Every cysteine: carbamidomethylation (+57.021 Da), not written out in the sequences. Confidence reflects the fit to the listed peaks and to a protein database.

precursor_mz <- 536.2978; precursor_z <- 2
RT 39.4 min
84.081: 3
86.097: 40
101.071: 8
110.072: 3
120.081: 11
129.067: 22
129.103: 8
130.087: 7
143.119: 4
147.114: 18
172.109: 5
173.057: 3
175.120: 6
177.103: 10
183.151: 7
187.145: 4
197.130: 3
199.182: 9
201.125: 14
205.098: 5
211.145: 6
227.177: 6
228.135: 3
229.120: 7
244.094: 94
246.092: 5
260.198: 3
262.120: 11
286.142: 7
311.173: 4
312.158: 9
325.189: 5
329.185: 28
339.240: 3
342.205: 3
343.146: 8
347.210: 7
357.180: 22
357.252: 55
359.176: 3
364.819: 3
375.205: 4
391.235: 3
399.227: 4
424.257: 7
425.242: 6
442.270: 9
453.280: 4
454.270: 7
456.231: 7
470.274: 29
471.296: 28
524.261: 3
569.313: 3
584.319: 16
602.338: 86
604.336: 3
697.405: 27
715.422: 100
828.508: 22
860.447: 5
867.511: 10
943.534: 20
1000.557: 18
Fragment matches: 715.422 y6+; 244.094 b3+; 602.338 y5+; 357.252 y3+; 86.097 immonium L/I; 329.185 a4+; 471.296 y4+; 357.180 b4+; 129.067 b2+; 828.508 y7+; 943.534 y8+; 147.114 y1+; 1000.557 y9+; 201.125 int. DL-CO; 199.182 int. LL-CO; 101.071 a2+; 343.146 int. MNP; 129.103 y1-H2O+; 286.142 int. GDL; 454.270 y4-NH3+; 183.151 int. PI-CO; 130.087 y1-NH3+; 229.120 int. DL; 456.231 int. LMNP; 211.145 int. PI; 227.177 int. LL; 325.189 int. NPI; 246.092 int. MN; 399.227 int. GDLL; 359.176 int. LMN; 342.205 int. DLL; 339.240 y3-H2O+; 260.198 y2+; 84.081 immonium K-NH3; 173.057 int. GD
Suggested sequence: AGDLLMNPIK (0.99)
Calculated monoisotopic mass: 1070.5794 Da
Matched intensity: 76%
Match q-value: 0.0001
Observed mass: 1070.581 Da
Order not shown by the fragments: none

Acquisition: Taxonomy: Prevotella intermedia ATCC 25611 = DSM 20706. Sample conditions: strain: ATCC 25611. The digest was prepared with trypsin. The instrument in this experiment was Orbitrap Fusion Lumos.